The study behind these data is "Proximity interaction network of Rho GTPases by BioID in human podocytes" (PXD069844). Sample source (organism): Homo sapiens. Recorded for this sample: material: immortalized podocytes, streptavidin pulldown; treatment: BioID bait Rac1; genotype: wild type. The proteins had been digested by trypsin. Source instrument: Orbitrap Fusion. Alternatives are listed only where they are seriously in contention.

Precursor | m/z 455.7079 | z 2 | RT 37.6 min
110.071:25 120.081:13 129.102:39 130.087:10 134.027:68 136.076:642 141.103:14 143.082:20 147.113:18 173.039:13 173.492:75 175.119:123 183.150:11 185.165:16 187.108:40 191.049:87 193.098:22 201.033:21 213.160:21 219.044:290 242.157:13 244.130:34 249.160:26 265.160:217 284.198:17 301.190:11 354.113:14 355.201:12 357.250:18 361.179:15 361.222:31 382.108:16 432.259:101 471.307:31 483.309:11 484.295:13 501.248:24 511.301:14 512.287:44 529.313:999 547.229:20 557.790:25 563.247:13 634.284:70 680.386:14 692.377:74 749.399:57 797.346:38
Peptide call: C(cm)GYPAK(cm)R
Estimated confidence: 0.75
Also possible: something unlisted 0.25
Neutral mass: 909.401 Da
Annotation: 175.119 -> y1; 361.222 -> y2; 432.259 -> y3; 529.313 -> y4; 265.160 -> y4 2+; 692.377 -> y5; 749.399 -> y6; 219.044 -> b2; 382.108 -> b3; 511.301 -> y4-H2O; 512.287 -> y4-NH3; 201.033 -> b2-H2O; 134.027 -> a1; 191.049 -> a2; 354.113 -> a3; 355.201 -> int. PAK(cm); 136.076 -> imm. Y